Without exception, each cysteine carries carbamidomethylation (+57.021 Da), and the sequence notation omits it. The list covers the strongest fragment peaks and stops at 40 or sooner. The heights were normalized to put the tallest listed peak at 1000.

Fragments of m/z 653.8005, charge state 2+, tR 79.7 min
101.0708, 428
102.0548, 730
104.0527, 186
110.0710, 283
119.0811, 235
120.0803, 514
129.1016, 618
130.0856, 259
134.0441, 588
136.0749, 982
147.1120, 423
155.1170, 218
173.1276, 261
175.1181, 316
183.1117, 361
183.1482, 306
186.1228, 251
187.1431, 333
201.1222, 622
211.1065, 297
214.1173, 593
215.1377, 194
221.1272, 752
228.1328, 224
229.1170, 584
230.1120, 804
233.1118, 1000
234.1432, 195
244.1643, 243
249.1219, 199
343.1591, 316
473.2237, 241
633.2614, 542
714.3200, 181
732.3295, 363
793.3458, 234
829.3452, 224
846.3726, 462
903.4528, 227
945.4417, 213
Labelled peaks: 134.0441 is y1 +D, 233.1118 is y2 +V, 230.1120 is b2 +TQ, 633.2614 is b6, 732.3295 is b7 +V, 846.3726 is b8 +N, 945.4417 is b9 +V, 714.3200 is b7-H2O, 829.3452 is b8-NH3, 343.1591 is internal-NVE, 101.0708 is imm Q, 102.0548 is imm E, 104.0527 is imm M
Assignment: TQMSGQVNVEVD, firm, 99%
Formula: C52H87N15O22S
Explained intensity: 38%
Bond coverage: 7 of 11
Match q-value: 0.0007
Protein: Keratin, type I cytoskeletal 13-like (LOC115575999, A0A671WEC4)
Protein positions: 246-257
Termini: one end was not made by the enzyme

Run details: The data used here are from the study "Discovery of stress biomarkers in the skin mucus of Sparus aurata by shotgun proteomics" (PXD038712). Species of origin: Sparus aurata. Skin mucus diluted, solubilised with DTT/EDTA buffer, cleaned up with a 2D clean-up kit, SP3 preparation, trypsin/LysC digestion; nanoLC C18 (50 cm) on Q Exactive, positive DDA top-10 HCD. Sample conditions: material: skin mucus; treatment: hypoxia. Digested with trypsin. Instrument of acquisition: Q Exactive.